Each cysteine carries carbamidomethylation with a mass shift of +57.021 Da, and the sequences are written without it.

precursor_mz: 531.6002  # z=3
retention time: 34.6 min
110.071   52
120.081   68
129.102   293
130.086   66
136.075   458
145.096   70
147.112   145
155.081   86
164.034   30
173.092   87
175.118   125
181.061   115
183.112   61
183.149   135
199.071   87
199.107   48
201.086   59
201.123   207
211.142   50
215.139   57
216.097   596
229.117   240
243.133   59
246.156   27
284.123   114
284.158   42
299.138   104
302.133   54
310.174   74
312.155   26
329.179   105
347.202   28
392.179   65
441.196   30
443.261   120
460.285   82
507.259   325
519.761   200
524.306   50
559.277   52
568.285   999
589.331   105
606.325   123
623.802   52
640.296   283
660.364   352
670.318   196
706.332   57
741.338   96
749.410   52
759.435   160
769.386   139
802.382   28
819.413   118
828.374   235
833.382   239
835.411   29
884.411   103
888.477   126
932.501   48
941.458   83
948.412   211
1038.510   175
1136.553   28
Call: SQLEPPISTPHCAR
Match probability: 99%
Lower-ranked matches: n/a
Modifications: only the fixed ones
Elemental formula: C67H109N21O22S
Theoretical neutral mass: 1591.7777 Da
Error: +0.7 ppm
Intensity explained: 37%
Bond coverage: 10 of 13
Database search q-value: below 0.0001
Measured neutral mass: 1591.779 Da
Stretches of unproven order: S1-Q2, P10-C12
Peaks accounted for: 568.29 y10²⁺, 216.10 b2, 640.30 y5, 828.37 y7, 519.76 y9²⁺, 1038.51 y9, 175.12 y1, 329.18 b3, 741.34 y6, 199.07 b2-NH3, 941.46 y8, 110.07 imm. H, 623.80 y11-H2O²⁺, 559.28 y10-H2O²⁺, 441.20 b4-NH3, 835.41 b8-NH3, 246.16 y2, 312.16 b3-NH3

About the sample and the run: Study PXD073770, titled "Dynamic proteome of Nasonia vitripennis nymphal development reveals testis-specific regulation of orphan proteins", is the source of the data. Organism: Nasonia vitripennis. Enzyme: trypsin. The data come from Q Exactive HF.